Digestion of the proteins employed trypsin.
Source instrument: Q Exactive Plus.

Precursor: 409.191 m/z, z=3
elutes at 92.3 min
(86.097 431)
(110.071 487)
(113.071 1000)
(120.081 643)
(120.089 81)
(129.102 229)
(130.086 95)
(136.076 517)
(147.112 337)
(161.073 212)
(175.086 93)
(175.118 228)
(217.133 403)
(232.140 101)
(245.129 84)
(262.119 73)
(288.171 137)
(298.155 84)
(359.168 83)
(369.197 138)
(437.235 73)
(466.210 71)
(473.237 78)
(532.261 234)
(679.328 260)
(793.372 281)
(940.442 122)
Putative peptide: GMPFNFYHGR, very strong, 99%
Chemical formula: C57H76N16O13S | Theoretical neutral mass: 1224.5498 Da | Intensity explained: 59% | Bonds covered: 7 of 9 | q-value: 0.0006 | Protein match: 60S ribosomal protein L21, putative (PBANKA_1018600, A0A509AMY2) | Position in protein: 52-61 | Protein's organism: Plasmodium berghei
Annotation: 110.071 = immonium H, 120.081 = immonium F, 136.076 = immonium Y, 161.073 = a2, 175.118 = y1, 217.133 = int PF-CO, 232.140 = y2, 245.129 = int PF, 262.119 = int FN, 359.168 = int PFN, 369.197 = y3, 532.261 = y4, 679.328 = y5, 793.372 = y6, 940.442 = y7